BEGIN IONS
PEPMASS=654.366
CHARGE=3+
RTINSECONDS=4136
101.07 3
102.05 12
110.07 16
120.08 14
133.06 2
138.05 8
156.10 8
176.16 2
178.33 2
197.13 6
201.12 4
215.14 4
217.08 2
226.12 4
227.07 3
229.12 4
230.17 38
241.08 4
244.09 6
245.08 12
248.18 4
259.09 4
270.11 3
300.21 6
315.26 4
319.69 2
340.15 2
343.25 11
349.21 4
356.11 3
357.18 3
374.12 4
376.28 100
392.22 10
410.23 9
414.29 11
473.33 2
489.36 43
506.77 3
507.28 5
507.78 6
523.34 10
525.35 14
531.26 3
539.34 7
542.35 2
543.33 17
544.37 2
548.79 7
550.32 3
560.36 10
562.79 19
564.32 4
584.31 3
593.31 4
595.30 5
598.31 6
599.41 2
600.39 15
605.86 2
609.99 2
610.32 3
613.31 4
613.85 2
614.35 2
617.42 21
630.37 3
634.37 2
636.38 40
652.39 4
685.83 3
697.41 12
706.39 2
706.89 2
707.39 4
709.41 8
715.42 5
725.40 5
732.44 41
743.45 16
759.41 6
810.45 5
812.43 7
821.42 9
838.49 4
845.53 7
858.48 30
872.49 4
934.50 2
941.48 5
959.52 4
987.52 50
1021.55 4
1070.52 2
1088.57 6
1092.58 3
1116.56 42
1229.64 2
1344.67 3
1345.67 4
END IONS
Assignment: [TMT6plex]-IAEK[Lactyl]DEEIDQLK[TMT6plex] (75%)
Neutral mass: 1960.076 Da
Fragment ions: imm(Q) 101.07, imm(E) 102.05, internal-ID-CO 201.12, internal-DE-CO 217.08, internal-DE-H2O 227.07, internal-ID 229.12, whole tag 230.17, internal-EE-H2O 241.08, internal-DQ 244.09, internal-DE 245.08, internal-EE 259.09, a1 315.26, b1 343.25, internal-DEE-H2O 356.11, internal-IDQ 357.18, internal-DEE 374.12, y1 376.28, b2 414.29, y2 489.36, b3 543.33, y3-H2O 599.41, y3-NH3 600.39, y3 617.42, y4-NH3 715.42, y4 732.44, b4 743.45, y5 845.53, b5 858.48, a6 959.52, b6 987.52, a7 1088.57, b7 1116.56, b8 1229.64, b9 1344.67, b9 isotope 1345.67

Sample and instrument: Origin (species): Mus musculus. Experimental condition: strain: C57BL/6J; material: quadriceps muscle; extract: TiO2 phosphopeptide enrichment (acetyl-lysine flow-through); sex: female; mixed groups: young, aged, aged + Corylin, pooled reference. Digestion enzyme: trypsin. Spectrometer: Orbitrap Fusion Lumos.